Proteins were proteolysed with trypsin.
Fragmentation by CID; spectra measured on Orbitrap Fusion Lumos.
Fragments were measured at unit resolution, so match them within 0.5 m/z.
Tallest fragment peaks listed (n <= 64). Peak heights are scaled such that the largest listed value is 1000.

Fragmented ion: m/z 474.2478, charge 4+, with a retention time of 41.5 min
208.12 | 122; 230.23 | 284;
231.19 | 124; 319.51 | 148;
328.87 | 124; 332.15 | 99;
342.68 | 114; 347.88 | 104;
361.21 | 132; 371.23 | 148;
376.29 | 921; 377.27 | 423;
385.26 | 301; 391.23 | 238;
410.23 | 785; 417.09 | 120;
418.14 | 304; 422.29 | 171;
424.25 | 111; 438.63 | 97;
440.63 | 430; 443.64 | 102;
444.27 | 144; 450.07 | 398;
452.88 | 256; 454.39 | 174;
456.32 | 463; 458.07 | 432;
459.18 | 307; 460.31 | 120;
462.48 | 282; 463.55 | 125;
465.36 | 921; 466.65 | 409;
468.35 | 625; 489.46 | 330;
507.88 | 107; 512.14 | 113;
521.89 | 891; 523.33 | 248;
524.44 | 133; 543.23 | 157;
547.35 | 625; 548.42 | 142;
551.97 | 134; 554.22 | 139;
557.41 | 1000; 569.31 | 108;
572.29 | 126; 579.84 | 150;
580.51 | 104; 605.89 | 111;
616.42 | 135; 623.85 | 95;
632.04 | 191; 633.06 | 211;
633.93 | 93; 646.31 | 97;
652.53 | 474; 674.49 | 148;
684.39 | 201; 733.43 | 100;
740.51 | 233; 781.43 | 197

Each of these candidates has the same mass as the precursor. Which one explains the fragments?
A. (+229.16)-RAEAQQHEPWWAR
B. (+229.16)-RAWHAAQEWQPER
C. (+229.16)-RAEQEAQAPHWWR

C, that is, (+229.16)-RAEQEAQAPHWWR. b and y ions that find a matching peak: 2 for A, 5 for B and 14 for C.

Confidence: very high
What each peak is: y2 (361.21), y3 (547.35), y4 (684.39), y5 (781.43), b5 2+ (422.29), b6 2+ (458.07), b7 2+ (521.89), b8 2+ (557.41), b9 2+ (605.89), b10 2+ (674.49), b10 3+ (450.07), b3-NH3 (569.31), y3 isotope (548.42)